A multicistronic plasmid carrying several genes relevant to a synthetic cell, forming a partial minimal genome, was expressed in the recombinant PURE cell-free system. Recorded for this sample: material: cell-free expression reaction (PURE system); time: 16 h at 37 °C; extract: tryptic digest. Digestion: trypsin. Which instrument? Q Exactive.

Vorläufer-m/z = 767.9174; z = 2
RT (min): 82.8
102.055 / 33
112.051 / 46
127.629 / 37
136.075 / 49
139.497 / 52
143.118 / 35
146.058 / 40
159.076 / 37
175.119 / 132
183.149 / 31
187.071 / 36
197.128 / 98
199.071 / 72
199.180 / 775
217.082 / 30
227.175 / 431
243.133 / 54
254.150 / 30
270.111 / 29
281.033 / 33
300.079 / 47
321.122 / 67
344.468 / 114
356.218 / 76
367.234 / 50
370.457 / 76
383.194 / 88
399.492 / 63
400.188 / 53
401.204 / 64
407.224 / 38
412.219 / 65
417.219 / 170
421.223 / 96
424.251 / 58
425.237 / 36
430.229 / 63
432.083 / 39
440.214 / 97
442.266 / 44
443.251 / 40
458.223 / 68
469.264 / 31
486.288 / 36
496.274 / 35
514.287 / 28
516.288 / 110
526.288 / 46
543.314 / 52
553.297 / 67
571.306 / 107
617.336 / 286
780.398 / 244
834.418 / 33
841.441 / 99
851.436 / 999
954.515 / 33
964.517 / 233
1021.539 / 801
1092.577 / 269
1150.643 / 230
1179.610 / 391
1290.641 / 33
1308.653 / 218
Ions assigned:
  102.055 imm E
  136.075 imm Y
  159.076 internal-SA
  175.119 y1
  199.071 internal-ES-H2O
  199.180 a2
  217.082 internal-ES
  227.175 b2
  243.133 internal-LE
  356.218 b3
  401.204 internal-LESA
  417.219 y3
  425.237 b4-H2O
  443.251 b4
  486.288 a5
  496.274 b5-H2O
  514.287 b5
  516.288 y4
  543.314 a6
  553.297 b6-H2O
  571.306 b6
  617.336 y5
  780.398 y6
  851.436 y7
  964.517 y8
  1021.539 y9
  1092.577 y10
  1179.610 y11
  1290.641 y12-H2O
  1308.653 y12
What it could be:
#1 LLESAGIAYTVNQR [99%]
Modifications: none
Elemental formula: C67H111N19O22
Theoretical neutral mass: 1533.8151 Da
Mass error: +3.3 ppm
Backbone bonds with an ion: 11 of 13
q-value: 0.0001
Order not fixed by the main ion series: N12-Q13